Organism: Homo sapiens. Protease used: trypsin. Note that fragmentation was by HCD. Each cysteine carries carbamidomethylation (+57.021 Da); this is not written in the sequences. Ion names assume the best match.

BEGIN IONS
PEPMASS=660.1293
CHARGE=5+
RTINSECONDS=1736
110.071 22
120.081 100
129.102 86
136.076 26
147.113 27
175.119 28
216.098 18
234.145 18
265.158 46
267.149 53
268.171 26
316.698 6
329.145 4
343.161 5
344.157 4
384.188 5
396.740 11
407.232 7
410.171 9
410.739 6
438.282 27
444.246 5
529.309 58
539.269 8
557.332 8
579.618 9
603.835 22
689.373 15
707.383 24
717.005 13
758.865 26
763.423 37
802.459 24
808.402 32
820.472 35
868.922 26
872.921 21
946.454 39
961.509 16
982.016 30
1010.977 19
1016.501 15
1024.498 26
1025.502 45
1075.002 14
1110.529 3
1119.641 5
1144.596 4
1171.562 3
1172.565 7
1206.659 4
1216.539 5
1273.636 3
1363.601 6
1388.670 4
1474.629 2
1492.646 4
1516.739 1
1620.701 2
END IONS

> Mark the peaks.
immonium H: 110.071
immonium F: 120.081
y1+: 175.119
internal-GAS: 216.098
y4++: 265.158
internal-AGAE: 329.145
internal-VQD: 343.161
b8++: 410.739
y4+: 529.309
y14+++: 539.269
b7-H2O+: 689.373
b7+: 707.383
y19+++: 717.005
y13++: 758.865
b8-H2O+: 802.459
y14++: 808.402
b8+: 820.472
y15++: 872.921
y16++: 946.454
y17++: 1010.977
y9+: 1016.501
y19++: 1075.002
y20++: 1110.529
y10+: 1144.596
y11+: 1273.636
y12+: 1388.670

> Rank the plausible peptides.
LLQHGASLLGSAGAEFEVQDEKSGEVDPKER
Est. probability: 0.90
Runners-up: nothing close

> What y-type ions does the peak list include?
y1, y4, y9, y10, y11, y12, y13, y14, y15, y16, y17, y19 and y20.

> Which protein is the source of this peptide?
TATA-binding protein-associated factor 172 (BTAF1, O14981), residues 111 to 141.